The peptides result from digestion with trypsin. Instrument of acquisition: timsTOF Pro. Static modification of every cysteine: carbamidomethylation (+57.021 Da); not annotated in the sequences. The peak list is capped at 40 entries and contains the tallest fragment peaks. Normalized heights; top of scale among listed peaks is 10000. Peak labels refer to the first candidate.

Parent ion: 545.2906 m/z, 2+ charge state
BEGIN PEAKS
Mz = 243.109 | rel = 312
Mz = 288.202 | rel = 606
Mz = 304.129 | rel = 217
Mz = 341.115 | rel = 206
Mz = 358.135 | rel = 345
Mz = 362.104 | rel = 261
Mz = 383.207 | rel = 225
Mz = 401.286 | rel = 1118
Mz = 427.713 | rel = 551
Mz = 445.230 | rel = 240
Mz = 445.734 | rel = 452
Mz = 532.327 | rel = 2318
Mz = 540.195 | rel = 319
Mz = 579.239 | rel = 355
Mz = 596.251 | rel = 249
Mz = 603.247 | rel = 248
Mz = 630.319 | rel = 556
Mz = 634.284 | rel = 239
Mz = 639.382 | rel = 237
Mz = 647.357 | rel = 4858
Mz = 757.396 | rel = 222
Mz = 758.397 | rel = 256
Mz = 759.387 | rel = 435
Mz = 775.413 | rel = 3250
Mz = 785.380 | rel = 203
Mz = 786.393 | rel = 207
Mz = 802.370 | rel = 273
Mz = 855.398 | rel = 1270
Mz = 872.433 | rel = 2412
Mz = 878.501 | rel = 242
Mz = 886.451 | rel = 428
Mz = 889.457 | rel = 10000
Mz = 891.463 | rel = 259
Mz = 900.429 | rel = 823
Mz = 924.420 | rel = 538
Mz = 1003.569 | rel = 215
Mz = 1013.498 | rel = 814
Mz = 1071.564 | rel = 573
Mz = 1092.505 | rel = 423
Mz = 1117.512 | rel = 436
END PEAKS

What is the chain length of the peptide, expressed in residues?
A total of 9 residues.

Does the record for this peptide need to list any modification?
None.

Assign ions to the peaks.
889.457 -> y7, 647.357 -> y5, 775.413 -> y6, 872.433 -> y7-17, 532.327 -> y4, 401.286 -> y3, 288.202 -> y2, 630.319 -> y5-17, 358.135 -> int. NQD, 243.109 -> int. NQ, 802.370 -> b7, 445.230 -> y7(2+), 757.396 -> y6-18

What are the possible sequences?
SINQDMLLR
Match confidence: 99%

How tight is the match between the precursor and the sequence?
A theoretical m/z of 545.2897 puts the error at +1.7 ppm.

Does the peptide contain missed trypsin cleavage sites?
None present.

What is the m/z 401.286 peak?
The m/z 401.286 peak is y3, meaning the last 3 residues (LLR), charge 1+.

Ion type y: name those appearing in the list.
y2, y3, y4, y5, y6 and y7.